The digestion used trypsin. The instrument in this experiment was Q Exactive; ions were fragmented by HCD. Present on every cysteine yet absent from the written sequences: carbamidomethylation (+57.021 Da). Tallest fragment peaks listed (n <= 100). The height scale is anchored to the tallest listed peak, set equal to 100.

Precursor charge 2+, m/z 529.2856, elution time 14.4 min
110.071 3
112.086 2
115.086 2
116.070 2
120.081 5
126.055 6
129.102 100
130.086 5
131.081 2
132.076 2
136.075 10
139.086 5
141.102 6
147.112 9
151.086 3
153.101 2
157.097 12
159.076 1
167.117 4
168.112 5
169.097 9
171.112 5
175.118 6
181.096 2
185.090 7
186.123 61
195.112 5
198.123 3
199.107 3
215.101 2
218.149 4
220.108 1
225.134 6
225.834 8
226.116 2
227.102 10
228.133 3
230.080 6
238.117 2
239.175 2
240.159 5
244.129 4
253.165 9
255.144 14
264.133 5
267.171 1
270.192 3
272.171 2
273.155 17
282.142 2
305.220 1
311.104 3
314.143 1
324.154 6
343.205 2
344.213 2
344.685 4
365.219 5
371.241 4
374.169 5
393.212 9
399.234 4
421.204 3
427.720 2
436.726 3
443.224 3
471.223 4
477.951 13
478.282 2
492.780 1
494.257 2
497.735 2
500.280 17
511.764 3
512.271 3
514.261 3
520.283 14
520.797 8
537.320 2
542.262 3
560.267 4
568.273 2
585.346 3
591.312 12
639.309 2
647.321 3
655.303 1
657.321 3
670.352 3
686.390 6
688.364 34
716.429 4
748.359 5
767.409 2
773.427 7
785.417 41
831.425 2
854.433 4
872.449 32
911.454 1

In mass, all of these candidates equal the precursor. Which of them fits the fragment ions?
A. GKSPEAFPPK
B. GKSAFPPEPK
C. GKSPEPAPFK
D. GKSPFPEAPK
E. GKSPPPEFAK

Option E: GKSPPPEFAK.

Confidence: 0.99
Peak labels: {"imm F": 120.081, "y1-18": 129.102, "y1-17": 130.086, "y1": 147.112, "int. SP-28": 157.097, "int. PP-28": 167.117, "b2-18": 168.112, "b2-17": 169.097, "int. SP": 185.090, "b2": 186.123, "int. PP": 195.112, "int. PE-28": 199.107, "y2": 218.149, "int. PE": 227.102, "b3-18": 255.144, "int. SPP-18": 264.133, "b3": 273.155, "int. SPP": 282.142, "int. PPE": 324.154, "y6(2+)": 344.685, "y3": 365.219, "int. PEF": 374.169, "y7(2+)": 393.212, "int. PPPE": 421.204, "y8-18(2+)": 427.720, "y8(2+)": 436.726, "int. PPEF": 471.223, "y4": 494.257, "precursor-18(2+)": 520.283, "int. PPEFA": 542.262, "int. PPPEF": 568.273, "y5": 591.312, "int. PPPEFA": 639.309, "y6-18": 670.352, "y6": 688.364, "y7-18": 767.409, "y7": 785.417, "y8-18": 854.433, "y8": 872.449, "b9": 911.454}